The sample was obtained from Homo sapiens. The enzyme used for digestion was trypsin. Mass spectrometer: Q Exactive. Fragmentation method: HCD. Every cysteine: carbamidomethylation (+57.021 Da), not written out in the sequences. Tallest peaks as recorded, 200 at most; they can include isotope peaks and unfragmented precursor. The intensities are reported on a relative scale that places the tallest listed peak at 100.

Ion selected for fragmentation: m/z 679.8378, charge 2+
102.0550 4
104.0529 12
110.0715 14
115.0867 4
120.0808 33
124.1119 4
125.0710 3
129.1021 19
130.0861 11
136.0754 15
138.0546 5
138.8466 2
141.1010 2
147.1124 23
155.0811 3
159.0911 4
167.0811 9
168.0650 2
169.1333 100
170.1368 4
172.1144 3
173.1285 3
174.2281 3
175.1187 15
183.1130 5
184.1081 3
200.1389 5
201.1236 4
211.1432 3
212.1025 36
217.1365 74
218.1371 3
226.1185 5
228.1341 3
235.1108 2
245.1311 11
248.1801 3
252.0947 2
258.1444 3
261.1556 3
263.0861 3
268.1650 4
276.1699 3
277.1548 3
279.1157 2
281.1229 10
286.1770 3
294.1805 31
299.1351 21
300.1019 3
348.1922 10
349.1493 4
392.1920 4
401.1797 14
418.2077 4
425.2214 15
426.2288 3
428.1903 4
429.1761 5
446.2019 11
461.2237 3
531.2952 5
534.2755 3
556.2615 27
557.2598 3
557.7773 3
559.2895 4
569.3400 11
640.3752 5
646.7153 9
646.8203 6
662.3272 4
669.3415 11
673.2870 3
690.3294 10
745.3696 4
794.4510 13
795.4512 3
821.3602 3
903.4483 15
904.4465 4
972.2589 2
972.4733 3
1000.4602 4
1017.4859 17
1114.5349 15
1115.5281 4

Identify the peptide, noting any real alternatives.
1. IMPNSFIMMFK | 99%

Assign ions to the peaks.
147.1124 y1
294.1805 y2
425.2214 y3
556.2615 y4
669.3415 y5
903.4483 y7
1017.4859 y8
1114.5349 y9
557.7773 y9^2+
245.1311 b2
690.3294 b6
129.1021 y1-H2O
130.0861 y1-NH3
276.1699 y2-H2O
277.1548 y2-NH3
1000.4602 y8-NH3
217.1365 a2
662.3272 a6
281.1229 int PNS-H2O
299.1351 int PNS
348.1922 int SFI
349.1493 int NSF
446.2019 int PNSF
559.2895 int PNSFI
104.0529 Imm-M
120.0808 Imm-F
426.2288 y3 iso1
557.2598 y4 iso1
904.4465 y7 iso1

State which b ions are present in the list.
b2 and b6.

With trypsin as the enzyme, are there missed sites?
Zero missed sites.

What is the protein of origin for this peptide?
Procollagen C-endopeptidase enhancer 2 (PCOLCE2, Q9UKZ9), residues 390 to 400.